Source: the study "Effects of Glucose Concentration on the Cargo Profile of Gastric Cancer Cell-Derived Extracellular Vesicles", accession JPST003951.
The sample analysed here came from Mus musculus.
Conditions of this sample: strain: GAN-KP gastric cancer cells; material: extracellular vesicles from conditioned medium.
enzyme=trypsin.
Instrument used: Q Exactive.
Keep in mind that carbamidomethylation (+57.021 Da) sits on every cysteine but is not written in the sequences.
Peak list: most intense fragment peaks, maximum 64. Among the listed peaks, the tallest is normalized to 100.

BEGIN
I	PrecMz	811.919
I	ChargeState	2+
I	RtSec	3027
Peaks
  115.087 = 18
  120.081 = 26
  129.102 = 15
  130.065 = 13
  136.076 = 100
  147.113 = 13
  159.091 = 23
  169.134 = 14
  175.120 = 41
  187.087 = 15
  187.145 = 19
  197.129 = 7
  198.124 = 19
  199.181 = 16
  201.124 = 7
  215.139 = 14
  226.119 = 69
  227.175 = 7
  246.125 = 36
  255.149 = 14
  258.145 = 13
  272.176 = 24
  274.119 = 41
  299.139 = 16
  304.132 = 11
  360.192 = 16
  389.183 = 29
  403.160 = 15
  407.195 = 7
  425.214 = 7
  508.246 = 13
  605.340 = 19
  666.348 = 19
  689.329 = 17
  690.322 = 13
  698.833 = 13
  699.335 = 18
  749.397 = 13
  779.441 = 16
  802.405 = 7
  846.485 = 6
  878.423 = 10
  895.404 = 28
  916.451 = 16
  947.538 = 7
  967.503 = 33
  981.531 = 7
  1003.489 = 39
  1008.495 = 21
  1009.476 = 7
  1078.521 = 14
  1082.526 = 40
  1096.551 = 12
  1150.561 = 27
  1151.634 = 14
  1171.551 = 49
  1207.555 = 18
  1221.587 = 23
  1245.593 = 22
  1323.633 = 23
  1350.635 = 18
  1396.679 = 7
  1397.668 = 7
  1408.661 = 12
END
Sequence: ILPQYLSNWTMEK (very high)
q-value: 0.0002
Observed mass: 1621.823 Da
Residues the ladder does not order: P3-Q4, S7-W9, M11-E12
Peak labels:
129.10 y1-H2O
136.08 imm. Y
147.11 y1
159.09 imm. W
199.18 a2
227.18 b2
258.15 y2-H2O
389.18 y3-H2O
407.20 y3
508.25 y4
690.32 y11-NH3++
698.83 y11++
699.34 y11++ isotope
895.40 y7
1008.50 y8
1171.55 y9
1396.68 y11
Probably mixed in: SWEAFSNLSYYTR (2+), giving y1 175.12, b2 274.12, b3 403.16, y5 689.33, y7 916.45, y8 1003.49, y9 1150.56, y10 1221.59, y11 1350.64